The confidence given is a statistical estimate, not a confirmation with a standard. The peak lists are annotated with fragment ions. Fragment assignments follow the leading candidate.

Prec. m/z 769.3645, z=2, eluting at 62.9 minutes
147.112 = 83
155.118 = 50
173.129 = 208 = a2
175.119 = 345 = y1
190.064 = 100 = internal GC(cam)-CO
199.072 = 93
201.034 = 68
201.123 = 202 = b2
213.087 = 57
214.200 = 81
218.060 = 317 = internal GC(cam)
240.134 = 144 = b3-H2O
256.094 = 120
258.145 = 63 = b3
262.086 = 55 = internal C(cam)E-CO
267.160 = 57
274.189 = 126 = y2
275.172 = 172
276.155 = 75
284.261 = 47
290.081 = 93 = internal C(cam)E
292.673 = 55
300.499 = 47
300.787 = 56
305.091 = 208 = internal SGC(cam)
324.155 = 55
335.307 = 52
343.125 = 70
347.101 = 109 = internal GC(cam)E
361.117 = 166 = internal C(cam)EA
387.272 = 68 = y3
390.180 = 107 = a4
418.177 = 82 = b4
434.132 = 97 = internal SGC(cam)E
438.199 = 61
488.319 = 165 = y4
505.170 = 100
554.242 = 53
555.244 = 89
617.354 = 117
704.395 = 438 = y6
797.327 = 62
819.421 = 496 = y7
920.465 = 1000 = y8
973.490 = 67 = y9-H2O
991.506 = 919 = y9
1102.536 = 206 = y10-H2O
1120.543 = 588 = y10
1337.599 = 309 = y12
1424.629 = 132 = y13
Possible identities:
- LSGC(cam)EATDSETLVR - almost certain
Mods: carbamidomethylation on C4
Elemental formula: C61H104N18O26S
Monoisotopic mass: 1536.7090 Da
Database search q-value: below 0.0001
Measured neutral mass: 1536.714 Da
Order taken from the database: S9-E10

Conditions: The sample analysed here came from Rattus norvegicus. Recorded for this sample: strain: Sprague-Dawley; material: liver; treatment: disulfiram; dose: 100 mg/kg body weight; medium: standard diet; time: 12 weeks. Protease for the digest: trypsin. The fragmentation method was HCD, and the measurements were made on Q Exactive.